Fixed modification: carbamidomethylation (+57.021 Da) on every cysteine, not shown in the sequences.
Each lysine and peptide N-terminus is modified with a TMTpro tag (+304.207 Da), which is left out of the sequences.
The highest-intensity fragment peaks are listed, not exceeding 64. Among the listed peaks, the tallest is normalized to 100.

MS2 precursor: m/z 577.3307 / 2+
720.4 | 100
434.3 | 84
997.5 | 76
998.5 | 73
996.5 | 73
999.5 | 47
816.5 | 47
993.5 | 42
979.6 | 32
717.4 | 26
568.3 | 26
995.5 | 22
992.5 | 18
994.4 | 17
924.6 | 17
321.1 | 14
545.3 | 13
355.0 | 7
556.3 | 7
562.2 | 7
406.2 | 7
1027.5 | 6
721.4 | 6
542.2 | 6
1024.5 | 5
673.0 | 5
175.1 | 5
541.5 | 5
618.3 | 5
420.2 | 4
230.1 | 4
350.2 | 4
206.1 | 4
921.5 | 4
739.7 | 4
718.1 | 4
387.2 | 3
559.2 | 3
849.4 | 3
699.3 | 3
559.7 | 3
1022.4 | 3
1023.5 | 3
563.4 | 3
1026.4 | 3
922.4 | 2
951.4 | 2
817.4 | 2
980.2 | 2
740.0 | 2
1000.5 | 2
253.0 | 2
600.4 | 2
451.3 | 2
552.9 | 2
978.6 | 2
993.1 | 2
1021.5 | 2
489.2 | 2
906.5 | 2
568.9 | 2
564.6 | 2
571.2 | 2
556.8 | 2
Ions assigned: 175.1 [y1 +R], 720.4 [y6], 434.3 [b1 +E], 618.3 [b3 +PS], 717.4 [b4 +V], 816.5 [b5 +V], 979.6 [b6 +Y], 321.1 [y2-NH3], 420.2 [y3-NH3], 600.4 [b3-H2O], 406.2 [a1], 568.3 [p-H2O++], 721.4 [y6 13C], 817.4 [b5 13C]
Plausible peptides:
#1 EPSVVYR | 98%
Formula: C46[13C]7H85N11[15N]2O15; Theoretical neutral mass: 1152.6464 Da; Mass error: +0.4 ppm; Bonds covered: 5 of 6; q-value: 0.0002; Precursor neutral mass: 1152.647 Da; Order taken from the database: P2-S3

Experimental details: Source organism: Streptomyces formicae. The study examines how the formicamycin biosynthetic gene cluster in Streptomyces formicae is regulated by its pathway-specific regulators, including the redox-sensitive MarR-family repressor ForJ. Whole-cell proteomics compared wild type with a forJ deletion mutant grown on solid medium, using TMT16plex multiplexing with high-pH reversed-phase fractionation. The sample: material: whole-cell biomass; medium: SFM agar; time: 5 days growth. Enzyme used for proteolysis: trypsin. Note that the data were acquired on Orbitrap Eclipse with CID fragmentation. Low-resolution MS/MS; allow 0.5 m/z on fragment masses.